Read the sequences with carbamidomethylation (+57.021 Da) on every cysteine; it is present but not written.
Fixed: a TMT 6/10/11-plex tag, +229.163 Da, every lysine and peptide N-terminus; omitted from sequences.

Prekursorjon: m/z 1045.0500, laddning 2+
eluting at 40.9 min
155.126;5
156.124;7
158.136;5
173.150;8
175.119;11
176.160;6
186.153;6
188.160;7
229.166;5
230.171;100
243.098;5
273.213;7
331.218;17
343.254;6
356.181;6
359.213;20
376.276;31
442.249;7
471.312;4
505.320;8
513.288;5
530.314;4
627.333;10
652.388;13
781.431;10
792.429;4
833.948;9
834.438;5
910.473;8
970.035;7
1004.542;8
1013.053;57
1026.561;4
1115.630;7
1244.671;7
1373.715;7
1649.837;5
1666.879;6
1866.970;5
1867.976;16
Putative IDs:
- EM[Oxidation]ANMKEEFEK (more likely than not)
- EMANM[Oxidation]KEEFEK (less likely)
The site of the modification is ambiguous.
Source protein: Myosin-1 (Myh1, Q5SX40)
Location: 855-865
Protein's organism: Mus musculus
Fragment annotation for the first candidate:
230.171  whole tag
331.218  a1
359.213  b1
376.276  y1
442.249  b2-CH4SO
505.320  y2
513.288  b3-CH4SO
627.333  b4-CH4SO
652.388  y3
781.431  y4
792.429  y9++
910.473  y5
1013.053  precursor-CH4SO++
1115.630  b6-CH4SO
1244.671  b7-CH4SO
1373.715  b8-CH4SO
1649.837  b10-CH4SO

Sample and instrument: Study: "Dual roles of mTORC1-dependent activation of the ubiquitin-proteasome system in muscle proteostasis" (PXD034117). The sample material stems from Mus musculus. The digest was prepared with trypsin. Measured on Q Exactive HF.